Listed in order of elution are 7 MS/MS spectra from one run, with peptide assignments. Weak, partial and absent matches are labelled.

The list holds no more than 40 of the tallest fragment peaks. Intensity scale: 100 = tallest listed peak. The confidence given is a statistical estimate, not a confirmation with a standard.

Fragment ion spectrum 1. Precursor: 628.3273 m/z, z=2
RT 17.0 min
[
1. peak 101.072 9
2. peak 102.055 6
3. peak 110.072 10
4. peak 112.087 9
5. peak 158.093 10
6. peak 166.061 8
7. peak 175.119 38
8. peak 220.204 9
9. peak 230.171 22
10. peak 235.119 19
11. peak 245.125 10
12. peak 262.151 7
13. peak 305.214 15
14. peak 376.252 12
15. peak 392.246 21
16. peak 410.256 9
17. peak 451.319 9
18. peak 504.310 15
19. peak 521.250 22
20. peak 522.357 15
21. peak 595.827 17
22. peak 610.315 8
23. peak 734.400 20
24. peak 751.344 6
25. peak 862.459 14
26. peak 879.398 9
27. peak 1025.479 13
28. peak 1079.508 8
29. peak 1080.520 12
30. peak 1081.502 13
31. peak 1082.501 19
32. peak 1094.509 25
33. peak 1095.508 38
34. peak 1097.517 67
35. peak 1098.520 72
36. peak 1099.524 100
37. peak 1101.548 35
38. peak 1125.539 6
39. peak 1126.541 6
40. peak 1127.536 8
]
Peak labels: 175.119 (y1 +R), 262.151 (y2 +S), 521.250 (y4 +QM), 751.344 (y6 +TE), 879.398 (y7 +Q), 376.252 (b1 +[TMTpro]-A), 504.310 (b2 +Q), 734.400 (b4 +TE), 862.459 (b5 +Q), 158.093 (y1-NH3), 245.125 (y2-NH3), 101.072 (imm. Q), 102.055 (imm. E), 112.087 (imm. R-NH3), 305.214 (tag ion)
Proposed sequence: [TMTpro]-AQTEQMSR isolated at M+1, firm, 99%
Elemental formula: C44[13C]7H88N14[15N]2O18S | Calculated monoisotopic mass: 1253.6359 Da | Residues the ladder does not order: T3-E4

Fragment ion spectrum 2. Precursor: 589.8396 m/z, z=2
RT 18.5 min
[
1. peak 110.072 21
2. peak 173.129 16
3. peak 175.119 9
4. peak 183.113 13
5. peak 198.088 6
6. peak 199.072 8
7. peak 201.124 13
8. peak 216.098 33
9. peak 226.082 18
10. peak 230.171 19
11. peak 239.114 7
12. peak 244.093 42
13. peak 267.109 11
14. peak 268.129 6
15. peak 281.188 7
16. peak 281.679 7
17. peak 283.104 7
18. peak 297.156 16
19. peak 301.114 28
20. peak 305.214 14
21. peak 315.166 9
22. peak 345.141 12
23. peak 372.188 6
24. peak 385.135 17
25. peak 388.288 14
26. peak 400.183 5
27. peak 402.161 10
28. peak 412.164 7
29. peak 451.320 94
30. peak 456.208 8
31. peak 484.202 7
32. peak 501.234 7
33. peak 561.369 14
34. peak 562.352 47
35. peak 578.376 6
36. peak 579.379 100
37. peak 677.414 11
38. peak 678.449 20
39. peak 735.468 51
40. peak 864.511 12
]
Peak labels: 451.320 (y1 +K[TMTpro]), 579.379 (y2 +Q), 678.449 (y3 +V), 735.468 (y4 +G), 864.511 (y5 +E), 201.124 (b2 +VT), 315.166 (b3 +N), 501.234 (b5 +EG), 561.369 (y2-H2O), 562.352 (y2-NH3), 183.113 (b2-H2O), 297.156 (b3-H2O), 484.202 (b5-NH3), 173.129 (a2), 198.088 (TN-H2O internal), 216.098 (TN internal), 226.082 (NE-H2O internal), 244.093 (NE internal), 283.104 (NEG-H2O internal), 301.114 (NEG internal), 345.141 (TNE internal), 400.183 (NEGV internal), 402.161 (TNEG internal), 305.214 (tag ion)
Proposed sequence: VTNEGVQK[TMTpro], firm, 99%
Elemental formula: C44[13C]7H88N12[15N]2O17 | Calculated monoisotopic mass: 1177.6627 Da | Residues the ladder does not order: V1-T2

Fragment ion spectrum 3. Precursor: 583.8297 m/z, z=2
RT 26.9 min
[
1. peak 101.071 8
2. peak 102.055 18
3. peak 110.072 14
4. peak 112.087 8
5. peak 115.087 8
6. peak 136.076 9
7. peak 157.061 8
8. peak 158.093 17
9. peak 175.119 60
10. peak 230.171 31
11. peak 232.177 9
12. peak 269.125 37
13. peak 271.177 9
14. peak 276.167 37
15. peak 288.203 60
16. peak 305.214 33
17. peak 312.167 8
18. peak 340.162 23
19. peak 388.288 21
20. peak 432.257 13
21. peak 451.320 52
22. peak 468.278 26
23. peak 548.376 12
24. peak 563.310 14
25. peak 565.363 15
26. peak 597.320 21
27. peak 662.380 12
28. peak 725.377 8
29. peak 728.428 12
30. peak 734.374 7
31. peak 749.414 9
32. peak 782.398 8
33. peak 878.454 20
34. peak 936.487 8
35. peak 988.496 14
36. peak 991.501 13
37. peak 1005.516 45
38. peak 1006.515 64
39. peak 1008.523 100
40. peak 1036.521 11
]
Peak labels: 175.119 (y1 +R), 288.203 (y2 +I), 563.310 (b4), 662.380 (b5 +V), 749.414 (b6 +S), 878.454 (b7 +E), 158.093 (y1-NH3), 271.177 (y2-NH3), 102.055 (imm. E), 112.087 (imm. R-NH3), 305.214 (tag ion)
Proposed sequence: [TMTpro]-GGSGVSEIR isolated at M+1, firm, 99%
Elemental formula: C42[13C]7H85N13[15N]2O17 | Calculated monoisotopic mass: 1164.6423 Da | Residues the ladder does not order: G1-G4

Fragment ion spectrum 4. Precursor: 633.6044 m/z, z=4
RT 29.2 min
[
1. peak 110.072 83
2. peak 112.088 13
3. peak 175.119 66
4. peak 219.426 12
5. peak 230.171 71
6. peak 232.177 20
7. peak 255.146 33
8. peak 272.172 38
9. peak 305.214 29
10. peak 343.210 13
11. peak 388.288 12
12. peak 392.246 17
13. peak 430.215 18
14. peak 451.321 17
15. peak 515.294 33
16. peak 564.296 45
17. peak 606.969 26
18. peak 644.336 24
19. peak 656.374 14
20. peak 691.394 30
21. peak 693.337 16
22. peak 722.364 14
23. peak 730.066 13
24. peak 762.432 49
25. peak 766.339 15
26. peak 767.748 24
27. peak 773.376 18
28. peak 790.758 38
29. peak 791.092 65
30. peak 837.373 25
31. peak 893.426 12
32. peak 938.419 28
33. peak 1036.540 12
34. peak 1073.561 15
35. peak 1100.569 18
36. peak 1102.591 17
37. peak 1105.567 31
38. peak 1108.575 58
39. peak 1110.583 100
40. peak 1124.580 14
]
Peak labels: 175.119 (y1 +R), 272.172 (y2 +P), 343.210 (y3 +A), 515.294 (y5 +TA), 644.336 (y6 +E), 773.376 (y7 +E), 656.374 (y12+++), 392.246 (b1 +[TMTpro]-S), 564.296 (b3 +GD), 693.337 (b4 +E), 893.426 (b6 +AE), 730.066 (b12+++), 255.146 (y2-NH3), 691.394 (K[TMTpro]EE internal), 762.432 (EAEK[TMTpro] internal), 112.088 (imm. R-NH3), 305.214 (tag ion)
Proposed sequence: [TMTpro]-SGDEAEK[TMTpro]K[TMTpro]EETAAPR isolated at M+1, firm, 99%
Elemental formula: C89[13C]21H183N23[15N]6O37 | Calculated monoisotopic mass: 2529.3856 Da | Residues the ladder does not order: G2-D3, A5-E6, T11-A12

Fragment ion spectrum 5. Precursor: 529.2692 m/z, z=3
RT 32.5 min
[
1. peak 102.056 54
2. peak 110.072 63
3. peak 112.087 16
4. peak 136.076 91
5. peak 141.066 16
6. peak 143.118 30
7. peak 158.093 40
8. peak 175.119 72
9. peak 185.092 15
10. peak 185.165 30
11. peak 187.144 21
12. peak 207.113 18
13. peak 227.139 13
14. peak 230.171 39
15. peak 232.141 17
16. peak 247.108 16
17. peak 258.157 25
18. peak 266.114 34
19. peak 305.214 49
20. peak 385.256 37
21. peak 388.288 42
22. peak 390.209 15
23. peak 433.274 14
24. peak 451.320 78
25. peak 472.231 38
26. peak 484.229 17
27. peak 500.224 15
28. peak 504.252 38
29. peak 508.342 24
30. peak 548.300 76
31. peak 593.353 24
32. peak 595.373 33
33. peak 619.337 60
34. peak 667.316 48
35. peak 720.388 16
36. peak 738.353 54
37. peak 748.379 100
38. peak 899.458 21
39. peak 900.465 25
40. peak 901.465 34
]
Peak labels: 175.119 (y1 +R), 232.141 (y2 +G), 390.209 (y4 +SA), 504.252 (y5 +N), 667.316 (y6 +Y), 738.353 (y7 +A), 433.274 (b2 +[TMTpro]-GA), 548.300 (b3 +D), 619.337 (b4 +A), 748.379 (b5 +E), 158.093 (y1-NH3), 720.388 (a5), 102.056 (imm. E), 112.087 (imm. R-NH3), 136.076 (imm. Y), 305.214 (tag ion)
Proposed sequence: [TMTpro]-GADAEVAYNSAGR isolated at M+1, firm, 99%
Elemental formula: C60[13C]7H106N18[15N]2O24 | Calculated monoisotopic mass: 1583.7864 Da | Residues the ladder does not order: G1-A2, S10-A11

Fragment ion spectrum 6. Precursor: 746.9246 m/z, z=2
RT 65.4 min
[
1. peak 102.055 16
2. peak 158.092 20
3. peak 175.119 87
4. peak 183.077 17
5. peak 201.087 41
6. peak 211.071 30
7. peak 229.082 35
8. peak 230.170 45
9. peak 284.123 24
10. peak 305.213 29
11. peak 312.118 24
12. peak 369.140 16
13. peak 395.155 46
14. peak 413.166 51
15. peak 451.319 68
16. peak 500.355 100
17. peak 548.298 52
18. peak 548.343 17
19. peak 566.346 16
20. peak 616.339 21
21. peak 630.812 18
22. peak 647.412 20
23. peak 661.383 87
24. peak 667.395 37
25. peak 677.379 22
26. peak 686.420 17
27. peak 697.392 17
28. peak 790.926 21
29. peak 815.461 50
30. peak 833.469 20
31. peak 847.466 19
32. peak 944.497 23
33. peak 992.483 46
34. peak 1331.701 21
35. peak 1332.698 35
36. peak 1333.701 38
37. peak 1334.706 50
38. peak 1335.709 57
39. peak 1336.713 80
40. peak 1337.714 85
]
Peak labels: 175.119 (y1 +R), 500.355 (y4 +VLI), 686.420 (y6 +AD), 815.461 (y7 +E), 677.379 (b4), 992.483 (b7 +EAD), 158.092 (y1-NH3), 102.055 (imm. E), 305.213 (tag ion)
Proposed sequence: [TMTpro]-SGIDEADVLIR isolated at M+1, fair, 75%

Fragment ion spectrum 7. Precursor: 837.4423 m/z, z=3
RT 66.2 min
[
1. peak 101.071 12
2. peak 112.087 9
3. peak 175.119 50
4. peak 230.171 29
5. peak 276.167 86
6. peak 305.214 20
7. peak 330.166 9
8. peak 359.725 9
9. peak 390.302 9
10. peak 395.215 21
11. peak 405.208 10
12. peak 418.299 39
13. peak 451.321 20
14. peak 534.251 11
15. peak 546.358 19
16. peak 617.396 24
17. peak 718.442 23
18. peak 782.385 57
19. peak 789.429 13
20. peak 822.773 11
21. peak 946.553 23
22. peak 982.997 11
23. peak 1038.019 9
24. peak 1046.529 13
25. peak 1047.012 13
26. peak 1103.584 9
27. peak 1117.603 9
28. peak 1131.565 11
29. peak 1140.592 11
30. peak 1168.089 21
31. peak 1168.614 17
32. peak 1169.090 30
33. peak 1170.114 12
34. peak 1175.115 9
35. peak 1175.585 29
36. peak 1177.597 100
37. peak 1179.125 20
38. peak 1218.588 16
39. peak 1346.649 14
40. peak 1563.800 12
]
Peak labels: 175.119 (y1 +R), 276.167 (y2 +T), 405.208 (y3 +E), 534.251 (y4 +E), 789.429 (y6 +VR), 395.215 (y6++), 782.385 (y13++), 418.299 (b1 +[TMTpro]-L), 546.358 (b2 +Q), 617.396 (b3 +A), 718.442 (b4 +T), 946.553 (b6 +LD), 390.302 (a1), 330.166 (TLD internal), 101.071 (imm. Q), 112.087 (imm. R-NH3), 305.214 (tag ion)
Proposed sequence: [TMTpro]-LQATLDTVQSTEEVREETR isolated at M+1, firm, 99%
Elemental formula: C98[13C]7H178N28[15N]2O40 | Calculated monoisotopic mass: 2508.2992 Da | Residues the ladder does not order: L5-D6, T7-E13, V14-R15

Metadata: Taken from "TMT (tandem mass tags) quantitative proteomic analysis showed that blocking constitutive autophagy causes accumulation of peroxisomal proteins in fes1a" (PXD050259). Sampled organism(s): Arabidopsis thaliana. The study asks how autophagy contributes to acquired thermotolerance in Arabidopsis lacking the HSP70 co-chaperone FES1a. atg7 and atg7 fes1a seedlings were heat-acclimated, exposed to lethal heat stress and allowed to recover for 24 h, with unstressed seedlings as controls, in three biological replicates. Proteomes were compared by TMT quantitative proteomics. Experimental condition: material: seedlings; medium: MS solid medium. Proteins were subjected to digestion with trypsin. Instrument: Q Exactive HF, HCD.